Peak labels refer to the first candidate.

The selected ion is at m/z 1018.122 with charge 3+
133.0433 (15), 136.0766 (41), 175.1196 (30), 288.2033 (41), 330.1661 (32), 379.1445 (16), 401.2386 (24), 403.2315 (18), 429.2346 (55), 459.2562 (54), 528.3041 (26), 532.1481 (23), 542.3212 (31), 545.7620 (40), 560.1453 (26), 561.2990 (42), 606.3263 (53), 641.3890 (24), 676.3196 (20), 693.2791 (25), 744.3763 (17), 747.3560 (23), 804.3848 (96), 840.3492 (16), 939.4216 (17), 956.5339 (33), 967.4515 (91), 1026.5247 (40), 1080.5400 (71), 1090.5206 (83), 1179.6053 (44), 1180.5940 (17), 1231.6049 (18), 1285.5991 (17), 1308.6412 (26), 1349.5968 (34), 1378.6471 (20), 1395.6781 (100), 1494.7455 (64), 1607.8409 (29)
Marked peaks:
ion	m/z
y1 +R	175.1196
y3 +LD	403.2315
y9	1090.5206
y9^2	545.7620
y12 +GSD	1349.5968
b3 +AFC[Carbamidomethyl]	379.1445
b5 +QW	693.2791
b6 +F	840.3492
b7 +V	939.4216
y9-CH4SO	1026.5247
y12-CH4SO	1285.5991
imm(C(cam))	133.0433
imm(Y)	136.0766
First choice: AFC[Carbamidomethyl]QWFVNEAVSTYGSDPDM[Oxidation]TNLLDR
Assignment confidence: probable, 85%
Runners-up: something else (outside chance, 15%)
Modified residues: carbamidomethylation on C3 and oxidation on M20 | Explained intensity: 26% | Bonds covered: 8 of 25 | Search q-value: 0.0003 | Species: Danio rerio | Stretches of unproven order: A1-C3, Q4-W5, N8-Y14, G15-D17, P18-L23, L24-D25

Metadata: Biological source: Danio rerio. The sample: material: gastrointestinal tract. Enzyme: trypsin. Measured on Q Exactive HF (HCD).